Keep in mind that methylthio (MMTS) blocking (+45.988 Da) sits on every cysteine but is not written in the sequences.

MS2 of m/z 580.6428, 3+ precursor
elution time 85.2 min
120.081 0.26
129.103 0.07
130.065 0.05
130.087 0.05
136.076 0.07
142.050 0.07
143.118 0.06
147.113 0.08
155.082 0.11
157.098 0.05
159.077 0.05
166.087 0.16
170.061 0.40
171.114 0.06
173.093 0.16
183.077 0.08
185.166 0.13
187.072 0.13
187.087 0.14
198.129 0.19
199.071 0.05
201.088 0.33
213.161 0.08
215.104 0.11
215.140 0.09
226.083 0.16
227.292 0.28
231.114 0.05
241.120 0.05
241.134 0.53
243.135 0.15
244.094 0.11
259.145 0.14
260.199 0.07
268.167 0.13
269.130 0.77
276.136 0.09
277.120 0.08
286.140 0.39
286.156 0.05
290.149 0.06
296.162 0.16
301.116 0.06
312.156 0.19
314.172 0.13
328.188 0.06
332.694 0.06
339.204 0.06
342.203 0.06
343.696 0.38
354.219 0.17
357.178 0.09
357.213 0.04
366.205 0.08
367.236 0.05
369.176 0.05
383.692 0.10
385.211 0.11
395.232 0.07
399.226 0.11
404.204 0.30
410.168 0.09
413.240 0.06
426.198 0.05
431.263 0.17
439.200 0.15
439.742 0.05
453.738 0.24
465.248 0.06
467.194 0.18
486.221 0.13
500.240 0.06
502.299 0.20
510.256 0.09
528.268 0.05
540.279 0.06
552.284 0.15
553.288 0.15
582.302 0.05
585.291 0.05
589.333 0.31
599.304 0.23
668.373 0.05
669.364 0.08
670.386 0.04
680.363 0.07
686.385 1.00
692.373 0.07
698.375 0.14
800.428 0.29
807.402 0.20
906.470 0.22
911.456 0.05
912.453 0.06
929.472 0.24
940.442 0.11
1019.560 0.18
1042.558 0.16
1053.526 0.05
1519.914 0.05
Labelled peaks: 129.103 y1-H2O+; 130.087 y1-NH3+; 147.113 y1+; 173.093 a2+; 183.077 b2-H2O+; 201.088 b2+; 260.199 y2+; 286.140 internal VDA; 296.162 b3-H2O+; 314.172 b3+; 328.188 internal IVD; 342.203 internal VLE; 343.696 y7++; 357.178 internal LEN; 357.213 y3-NH3+; 385.211 internal VDAV; 395.232 b4-H2O+; 399.226 internal AIVD; 413.240 b4+; 431.263 y4+; 502.299 y5+; 510.256 b5-H2O+; 528.268 b5+; 540.279 internal PSAGNL; 589.333 y6+; 599.304 b6+; 668.373 y7-H2O+; 669.364 y7-NH3+; 680.363 b7-H2O+; 686.385 y7+; 698.375 b7+; 800.428 y8+; 911.456 y9-H2O+; 912.453 y9-NH3+; 929.472 y9+; 1042.558 y10+
Best candidate: EAIVDAVLENPSAGNLK
Conf.: 0.99
Modifications: none
Elemental formula: C75H126N20O27
Precursor error: -2.0 ppm
Intensity explained: 41%
Backbone bonds with an ion: 14 of 16
From protein: Sec1 family domain-containing protein MIP3 (MIP3, F4IP69)
Position in protein: 604-620
Measured neutral mass: 1738.907 Da

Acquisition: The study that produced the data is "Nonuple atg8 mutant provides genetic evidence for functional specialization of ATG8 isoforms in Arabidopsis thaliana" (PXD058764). Sampled organism(s): Arabidopsis thaliana. Experimental condition: strain: Col-0; material: seedlings, 7-day-old; extract: streptavidin pull-down of biotinylated proteins, on-bead trypsin digest. Proteins were proteolysed with trypsin. Acquisition details: instrument Orbitrap Exploris 480, fragmentation HCD.